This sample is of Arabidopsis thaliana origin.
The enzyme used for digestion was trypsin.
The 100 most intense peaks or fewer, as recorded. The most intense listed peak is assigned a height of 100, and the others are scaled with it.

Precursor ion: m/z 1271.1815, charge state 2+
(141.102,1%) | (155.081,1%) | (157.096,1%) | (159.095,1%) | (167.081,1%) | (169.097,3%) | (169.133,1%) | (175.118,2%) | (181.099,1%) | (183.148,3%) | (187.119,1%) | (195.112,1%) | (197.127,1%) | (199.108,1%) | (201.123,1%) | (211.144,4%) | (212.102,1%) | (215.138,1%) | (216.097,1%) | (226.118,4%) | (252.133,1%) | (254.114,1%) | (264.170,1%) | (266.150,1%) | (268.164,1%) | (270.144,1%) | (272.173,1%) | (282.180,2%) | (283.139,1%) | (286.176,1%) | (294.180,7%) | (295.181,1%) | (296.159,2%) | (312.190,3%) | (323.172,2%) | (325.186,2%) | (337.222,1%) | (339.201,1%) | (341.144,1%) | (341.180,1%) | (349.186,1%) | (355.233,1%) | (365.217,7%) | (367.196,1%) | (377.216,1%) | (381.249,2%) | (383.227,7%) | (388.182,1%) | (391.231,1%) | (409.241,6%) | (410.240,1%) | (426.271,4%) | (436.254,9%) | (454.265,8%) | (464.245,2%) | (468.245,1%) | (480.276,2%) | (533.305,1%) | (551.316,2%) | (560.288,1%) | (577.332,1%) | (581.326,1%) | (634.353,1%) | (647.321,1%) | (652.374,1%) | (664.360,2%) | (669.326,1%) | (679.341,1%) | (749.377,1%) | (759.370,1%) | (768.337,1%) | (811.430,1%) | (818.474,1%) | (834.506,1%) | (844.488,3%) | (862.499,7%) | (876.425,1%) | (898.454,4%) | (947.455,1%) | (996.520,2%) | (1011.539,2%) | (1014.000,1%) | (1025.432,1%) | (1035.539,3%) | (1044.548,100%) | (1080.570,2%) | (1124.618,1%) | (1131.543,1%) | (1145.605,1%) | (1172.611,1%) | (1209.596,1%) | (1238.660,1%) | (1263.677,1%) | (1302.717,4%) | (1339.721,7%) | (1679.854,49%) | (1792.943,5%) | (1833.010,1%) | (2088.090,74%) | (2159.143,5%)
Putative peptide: APITAPPTLPQDTNLLSFSLSTTR - 0.99
Modified residues: none
Bonds covered: 18 of 23
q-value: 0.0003
Neutral mass: 2540.348 Da
Order not fixed by the main ion series: A1-P2, P7-T8, P10-D12
Peak identities: a2 (141.102); b2 (169.097); y1 (175.118); internal PI-CO (183.148); internal PP (195.112); internal IT-H2O (197.127); internal PT (199.108); internal LS (201.123); internal PI (211.144); internal IT (215.138); internal TN (216.097); internal PQ (226.118); internal TAP-H2O (252.133); b3-H2O (264.170); internal APP (266.150); internal ITA-H2O (268.164); internal TAP (270.144); b3 (282.180); internal ITA (286.176); internal PIT-H2O (294.180); internal PIT-H2O isotope (295.181); internal PPT (296.159); internal PIT (312.190); internal LPQ (339.201); internal PQD (341.144); a4 (355.233); b4-H2O (365.217); internal TAPP (367.196); y3 (377.216); b4 (383.227); internal PPTL (409.241); a5 (426.271); b5-H2O (436.254); b5 (454.265); y4 (464.245); internal PITAP (480.276); b6-H2O (533.305); b6 (551.316); y5 (577.332); internal PPTLPQ (634.353); y6 (664.360); y7 (811.430); a9 (834.506); b9-H2O (844.488); b9 (862.499); y8 (898.454); y9 (1011.539); y19-H2O 2+ (1035.539); y19 2+ (1044.548); y10 (1124.618); y11 (1238.660); y12 (1339.721); y15 (1679.854); y16 (1792.943); y19 (2088.090); y20 (2159.143)